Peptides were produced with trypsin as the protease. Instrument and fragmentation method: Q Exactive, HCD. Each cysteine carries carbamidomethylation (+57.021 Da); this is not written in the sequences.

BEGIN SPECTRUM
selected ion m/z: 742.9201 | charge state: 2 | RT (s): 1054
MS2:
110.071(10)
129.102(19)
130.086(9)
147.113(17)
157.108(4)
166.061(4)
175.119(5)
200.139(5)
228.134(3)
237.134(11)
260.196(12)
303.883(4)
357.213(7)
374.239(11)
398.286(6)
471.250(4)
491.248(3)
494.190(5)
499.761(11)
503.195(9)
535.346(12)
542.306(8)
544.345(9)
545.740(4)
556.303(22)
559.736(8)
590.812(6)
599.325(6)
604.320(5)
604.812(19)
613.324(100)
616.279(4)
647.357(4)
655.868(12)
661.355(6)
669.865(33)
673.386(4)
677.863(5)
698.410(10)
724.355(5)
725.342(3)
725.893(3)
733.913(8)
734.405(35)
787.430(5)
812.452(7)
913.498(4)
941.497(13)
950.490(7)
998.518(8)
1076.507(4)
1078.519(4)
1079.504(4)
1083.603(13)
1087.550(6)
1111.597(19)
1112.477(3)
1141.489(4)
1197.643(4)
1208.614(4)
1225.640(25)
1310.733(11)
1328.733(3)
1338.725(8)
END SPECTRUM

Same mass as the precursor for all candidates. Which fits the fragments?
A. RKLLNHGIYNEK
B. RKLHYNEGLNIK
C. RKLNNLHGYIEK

Option B.

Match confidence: 0.99
Ion assignments: H immonium 110.071, y1-H2O 129.102, y1-NH3 130.086, y1 147.113, int. LN-CO 200.139, int. LN 228.134, y2 260.196, y3-NH3 357.213, y3 374.239, b3 398.286, b7++ 471.250, b8-NH3++ 491.248, b8++ 499.761, b4 535.346, int. KLHY 542.306, y5 544.345, b9++ 556.303, b10-H2O++ 604.320, b10-NH3++ 604.812, b10++ 613.324, y11-H2O++ 655.868, b11-NH3++ 661.355, b11++ 669.865, y6 673.386, b5 698.410, prec-H2O++ 733.913, prec-NH3++ 734.405, y7 787.430, b6 812.452, a7 913.498, b7 941.497, y8 950.490, b8 998.518, a9 1083.603, y9 1087.550, b9 1111.597, a10 1197.643, b10-NH3 1208.614, b10 1225.640, a11 1310.733, y11 1328.733, b11 1338.725